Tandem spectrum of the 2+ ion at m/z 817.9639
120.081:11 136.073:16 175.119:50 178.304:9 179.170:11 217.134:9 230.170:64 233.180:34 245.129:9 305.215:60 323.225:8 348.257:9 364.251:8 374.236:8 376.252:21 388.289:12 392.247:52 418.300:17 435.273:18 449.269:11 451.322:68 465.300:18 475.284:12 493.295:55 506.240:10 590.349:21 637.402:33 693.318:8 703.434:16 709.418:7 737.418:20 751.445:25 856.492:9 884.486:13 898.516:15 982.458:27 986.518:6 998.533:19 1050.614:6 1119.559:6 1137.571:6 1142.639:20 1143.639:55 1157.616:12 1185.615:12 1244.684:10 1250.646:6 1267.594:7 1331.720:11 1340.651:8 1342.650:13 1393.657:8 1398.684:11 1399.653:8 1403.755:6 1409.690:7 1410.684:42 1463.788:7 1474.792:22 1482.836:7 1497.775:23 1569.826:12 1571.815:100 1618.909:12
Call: (+304.21)-STPFFNWK(+304.21) - high, 99%
PTMs: a TMTpro tag on the N-terminus and a TMTpro tag on K8 | Molecular formula: C67[13C]14H117N13[15N]4O18 | Mass error: +1.2 ppm | Cleavages seen: 7 of 7 | Source protein: Dermokine (Dmkn, Q6P253) | Protein's organism: Mus musculus | Measured neutral mass: 1633.913 Da | Order not shown by the fragments: none
Annotated peaks:
y1 451.32
y2 637.40
y3 751.45
y4 898.52
y6 1142.64
b1 392.25
b2 493.30
b3 590.35
b4 737.42
b5 884.49
b6 998.53
b2-H2O 475.28
a1 364.25
a2 465.30
a4 709.42
a5 856.49
internal PFFN 506.24
Imm-F 120.08
whole tag 305.22

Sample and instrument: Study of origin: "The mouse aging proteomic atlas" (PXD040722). The sample was taken from Mus musculus. Sample details: strain: C57BL/6J; genotype: wild type; mixed in run: ages 6, 15, 24 and 30 months. The proteins underwent trypsin digestion. Measurements were performed with Orbitrap Fusion Lumos as the instrument.